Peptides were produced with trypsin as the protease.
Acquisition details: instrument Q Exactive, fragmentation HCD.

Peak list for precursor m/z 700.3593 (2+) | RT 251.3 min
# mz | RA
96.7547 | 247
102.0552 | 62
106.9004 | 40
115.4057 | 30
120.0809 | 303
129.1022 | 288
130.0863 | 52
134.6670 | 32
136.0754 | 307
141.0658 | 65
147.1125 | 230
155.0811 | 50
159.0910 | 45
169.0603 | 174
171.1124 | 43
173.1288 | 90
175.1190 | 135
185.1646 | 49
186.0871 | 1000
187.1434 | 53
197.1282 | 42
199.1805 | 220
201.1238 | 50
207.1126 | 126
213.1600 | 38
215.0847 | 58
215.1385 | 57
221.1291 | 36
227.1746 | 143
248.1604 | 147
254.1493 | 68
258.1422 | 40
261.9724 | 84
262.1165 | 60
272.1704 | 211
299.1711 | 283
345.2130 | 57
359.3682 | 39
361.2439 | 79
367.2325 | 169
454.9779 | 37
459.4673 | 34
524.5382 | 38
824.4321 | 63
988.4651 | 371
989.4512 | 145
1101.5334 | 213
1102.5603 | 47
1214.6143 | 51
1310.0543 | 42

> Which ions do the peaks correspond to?
147.11 -> y1; 248.16 -> y2; 361.24 -> y3; 988.47 -> y8; 186.09 -> b2; 299.17 -> b3; 129.10 -> y1-H2O; 130.09 -> y1-NH3; 169.06 -> b2-NH3; 187.14 -> int(LT-CO); 197.13 -> int(LT-H2O); 199.18 -> int(LL-CO); 215.14 -> int(LT); 227.17 -> int(LL); 120.08 -> imm. F; 136.08 -> imm. Y

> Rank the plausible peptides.
ANLLDDSFYLTK 99%

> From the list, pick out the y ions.
y1, y2, y3 and y8.

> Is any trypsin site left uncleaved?
Zero.